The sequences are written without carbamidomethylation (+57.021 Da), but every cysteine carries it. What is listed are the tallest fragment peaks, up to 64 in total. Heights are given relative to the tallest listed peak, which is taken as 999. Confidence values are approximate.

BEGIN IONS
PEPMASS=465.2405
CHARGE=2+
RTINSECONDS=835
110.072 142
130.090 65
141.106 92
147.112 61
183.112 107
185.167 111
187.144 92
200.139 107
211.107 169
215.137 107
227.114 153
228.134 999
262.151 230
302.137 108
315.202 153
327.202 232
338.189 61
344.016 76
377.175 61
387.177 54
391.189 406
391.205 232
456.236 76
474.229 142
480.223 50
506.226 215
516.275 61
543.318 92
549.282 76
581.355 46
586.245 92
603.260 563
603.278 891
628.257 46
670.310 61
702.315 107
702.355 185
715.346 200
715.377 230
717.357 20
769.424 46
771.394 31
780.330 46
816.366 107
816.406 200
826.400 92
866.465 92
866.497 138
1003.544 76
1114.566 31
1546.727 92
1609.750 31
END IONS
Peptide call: LNVPDSRE
Est. probability: 90%
Modifications: none | Formula: C38H64N12O15 | Theoretical neutral mass: 928.4614 Da | Matched intensity: 44% | Bonds covered: 4 of 7 | Measured neutral mass: 928.466 Da | Order not fixed by the main ion series: L1-N2, S6-E8
Ions assigned:
b2+ 228.134
y5+ 603.278
y3+ 391.189
b3+ 327.202
y4+ 506.226
y6+ 702.355
b2-NH3+ 211.107
y5++ 302.137
a2+ 200.139
y5-NH3+ 586.245
precursor-H2O++ 456.236

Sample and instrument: Conditions of this sample: organism: Mycobacterium bovis BCG; medium: Sauton medium; extract: SDS-PAGE gel band, in-gel trypsin digest. For digestion, trypsin was used. Spectra from TripleTOF 5600.